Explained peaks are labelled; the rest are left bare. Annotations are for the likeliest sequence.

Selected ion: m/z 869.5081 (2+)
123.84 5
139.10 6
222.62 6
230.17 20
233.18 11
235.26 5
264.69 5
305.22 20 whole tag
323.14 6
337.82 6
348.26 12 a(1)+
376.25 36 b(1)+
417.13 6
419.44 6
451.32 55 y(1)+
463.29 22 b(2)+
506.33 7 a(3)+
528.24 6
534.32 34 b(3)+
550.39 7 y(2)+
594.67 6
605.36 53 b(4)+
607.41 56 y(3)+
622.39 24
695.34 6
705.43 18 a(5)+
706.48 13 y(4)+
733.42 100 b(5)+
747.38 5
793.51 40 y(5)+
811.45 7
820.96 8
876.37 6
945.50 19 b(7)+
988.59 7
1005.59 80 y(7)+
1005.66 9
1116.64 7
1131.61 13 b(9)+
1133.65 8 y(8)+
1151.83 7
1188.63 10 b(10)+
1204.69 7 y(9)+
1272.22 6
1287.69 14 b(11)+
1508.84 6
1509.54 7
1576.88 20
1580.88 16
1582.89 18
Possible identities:
* [+304.2071]-ASAAQPDSVGVK[+304.2071] 99%
Mods: a TMTpro tag on the N-terminus and a TMTpro tag on K12
Elemental formula: C63[13C]14H130N16[15N]4O24
Theoretical neutral mass: 1736.9918 Da
Matched intensity: 71%
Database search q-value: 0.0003
From protein: E3 ubiquitin/ISG15 ligase TRIM25 (Trim25, Q61510)
Residues: 431-442
Species: Mus musculus
Neutral mass: 1737.002 Da

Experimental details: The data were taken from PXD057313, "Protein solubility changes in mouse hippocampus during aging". The sample was obtained from Mus musculus. Sample details: run type: fraction series; material: hippocampus; fraction: 40. Proteolysis was carried out with trypsin. MS instrument: Orbitrap Exploris 480 | fragmentation: HCD.